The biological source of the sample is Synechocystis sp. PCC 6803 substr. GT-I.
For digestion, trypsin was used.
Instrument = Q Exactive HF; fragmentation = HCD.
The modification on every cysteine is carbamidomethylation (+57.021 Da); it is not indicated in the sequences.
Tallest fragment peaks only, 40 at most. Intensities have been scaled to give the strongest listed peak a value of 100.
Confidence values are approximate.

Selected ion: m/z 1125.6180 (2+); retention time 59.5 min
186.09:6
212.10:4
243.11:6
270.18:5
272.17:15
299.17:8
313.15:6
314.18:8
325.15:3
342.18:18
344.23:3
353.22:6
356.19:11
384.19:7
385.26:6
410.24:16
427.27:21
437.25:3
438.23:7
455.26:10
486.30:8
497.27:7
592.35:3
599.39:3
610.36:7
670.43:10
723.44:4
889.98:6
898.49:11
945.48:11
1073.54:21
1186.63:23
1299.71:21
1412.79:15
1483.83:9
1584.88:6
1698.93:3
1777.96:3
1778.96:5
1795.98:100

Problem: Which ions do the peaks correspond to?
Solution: {"272.17": "y2", "385.26": "y3", "486.30": "y4", "599.39": "y5", "670.43": "y6", "945.48": "y8", "1073.54": "y9", "1186.63": "y10", "1299.71": "y11", "1412.79": "y12", "1483.83": "y13", "1584.88": "y14", "1698.93": "y15", "1795.98": "y16", "898.49": "y16++", "299.17": "b3", "356.19": "b4", "455.26": "b5", "1777.96": "y16-H2O", "1778.96": "y16-NH3", "889.98": "y16-NH3++", "437.25": "b5-H2O", "438.23": "b5-NH3", "427.27": "a5", "186.09": "internal GQ", "212.10": "internal PN", "243.11": "internal GQG", "313.15": "internal PNT", "342.18": "internal GQGV", "384.19": "internal PNTA", "497.27": "internal PNTAL", "610.36": "internal PNTALL"}

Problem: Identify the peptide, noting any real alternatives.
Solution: IGQGVPNTALLLQCDALTLPR - confident, 99%

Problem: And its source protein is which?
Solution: Slr1506 protein (slr1506, P73946), residues 413 to 433.

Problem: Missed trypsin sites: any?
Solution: No.

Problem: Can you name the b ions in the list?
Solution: b3, b4 and b5.

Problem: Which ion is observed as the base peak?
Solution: The peak at m/z 1795.98 is the ion y16, which here means the last 16 residues (PNTALLLQCDALTLPR), charge 1+.